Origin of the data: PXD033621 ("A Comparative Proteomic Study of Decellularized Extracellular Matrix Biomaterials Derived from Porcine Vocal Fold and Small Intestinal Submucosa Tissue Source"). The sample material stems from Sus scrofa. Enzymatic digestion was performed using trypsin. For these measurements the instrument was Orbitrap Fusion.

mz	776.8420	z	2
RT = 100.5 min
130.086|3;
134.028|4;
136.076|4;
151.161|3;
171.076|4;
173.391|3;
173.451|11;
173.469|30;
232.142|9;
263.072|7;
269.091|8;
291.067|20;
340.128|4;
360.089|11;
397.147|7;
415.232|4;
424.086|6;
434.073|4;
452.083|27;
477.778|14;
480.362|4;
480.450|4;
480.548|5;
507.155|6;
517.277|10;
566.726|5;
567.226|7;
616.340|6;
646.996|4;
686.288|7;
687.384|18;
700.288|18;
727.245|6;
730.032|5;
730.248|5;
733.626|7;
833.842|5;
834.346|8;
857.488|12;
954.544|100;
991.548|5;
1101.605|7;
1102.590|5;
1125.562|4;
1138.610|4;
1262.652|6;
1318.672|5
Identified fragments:
232.142 y2
517.277 y5
616.340 y6
687.384 y7
857.488 y9
954.544 y10
477.778 y10++
1101.605 y11
291.067 b2
452.083 b3
434.073 b3-H2O
134.028 a1
263.072 a2
424.086 a3
Likeliest peptide: C[+58.0055]EC[+58.0055]FPGLAVGLDGR - 0.99
Monoisotopic mass: 1551.6698 Da | Backbone bonds with an ion: 8 of 13 | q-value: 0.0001 | Neutral mass: 1551.669 Da